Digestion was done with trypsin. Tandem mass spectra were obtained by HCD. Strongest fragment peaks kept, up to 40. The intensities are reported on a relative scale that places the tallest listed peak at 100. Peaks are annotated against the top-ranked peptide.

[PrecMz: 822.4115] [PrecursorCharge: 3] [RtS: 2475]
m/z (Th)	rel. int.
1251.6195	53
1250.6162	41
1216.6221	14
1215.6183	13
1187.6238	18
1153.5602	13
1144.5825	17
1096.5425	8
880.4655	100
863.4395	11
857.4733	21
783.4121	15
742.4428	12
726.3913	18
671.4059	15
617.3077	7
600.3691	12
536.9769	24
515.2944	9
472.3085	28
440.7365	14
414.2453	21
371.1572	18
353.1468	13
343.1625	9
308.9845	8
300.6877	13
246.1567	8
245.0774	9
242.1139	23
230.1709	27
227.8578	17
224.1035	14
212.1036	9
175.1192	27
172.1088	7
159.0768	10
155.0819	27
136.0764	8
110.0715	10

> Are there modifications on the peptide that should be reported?
Yes (a TMT 6/10/11-plex tag on K2).

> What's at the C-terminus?
Arginine (R)

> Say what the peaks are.
175.1192,y1
246.1567,y2
414.2453,y4
515.2944,y5
726.3913,y7
783.4121,y8
880.4655,y9
440.7365,y9^2+
1096.5425,y11
1153.5602,y12
1250.6162,y13
472.3085,b2
600.3691,b3
300.6877,b3^2+
671.4059,b4
742.4428,b5
857.4733,b6
1144.5825,b9
1215.6183,b10
863.4395,y9-NH3
1187.6238,a10
155.0819,internal PG
159.0768,internal TG
212.1036,internal PN
224.1035,internal PGS-H2O
242.1139,internal PGS
245.0774,internal DE
371.1572,internal PGSE
230.1709,intact tag
1216.6221,b10 isotope
1251.6195,y13 isotope

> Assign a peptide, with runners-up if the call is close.
NK[+229.1629]QAADETGAPGSEPGPNTPAAR, very strong

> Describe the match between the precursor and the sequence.
The computed m/z is 822.4121; the error is therefore -0.8 ppm.

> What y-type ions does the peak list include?
y1, y2, y4, y5, y7, y8, y9, y11, y12 and y13.